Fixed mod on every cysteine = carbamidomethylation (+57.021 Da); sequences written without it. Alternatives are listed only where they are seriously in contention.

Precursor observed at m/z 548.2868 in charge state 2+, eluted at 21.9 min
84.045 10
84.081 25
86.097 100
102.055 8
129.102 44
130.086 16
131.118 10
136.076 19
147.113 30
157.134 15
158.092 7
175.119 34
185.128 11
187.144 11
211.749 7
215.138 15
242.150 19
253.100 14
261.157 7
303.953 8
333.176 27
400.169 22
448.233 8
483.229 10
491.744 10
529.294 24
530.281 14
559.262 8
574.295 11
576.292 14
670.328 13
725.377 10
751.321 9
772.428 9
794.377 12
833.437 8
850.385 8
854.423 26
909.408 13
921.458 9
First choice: IQEAGTEVVK and a sodium ion in place of a proton (+21.982 Da), position not fixed by the fragments
Confidence: 0.90
Runners-up: none in contention
Source protein: Malate dehydrogenase, mitochondrial (Mdh2, P08249) | Protein positions: 230-239 | Species: Mus musculus | Observed mass: 1094.559 Da
Peak identities: 84.045 imm(E-H2O), 84.081 imm(K-NH3), 86.097 imm(L/I), 102.055 imm(E), 129.102 y1-H2O, 130.086 y1-NH3, 147.113 y1, 242.150 b2, 483.229 y9-NH3^2, 491.744 y9^2, 725.377 y7, 751.321 b7, 850.385 b8, 854.423 y8

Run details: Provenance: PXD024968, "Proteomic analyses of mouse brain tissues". organism=Mus musculus. Digest: trypsin. Mass spectrometer Q Exactive HF, fragmentation HCD.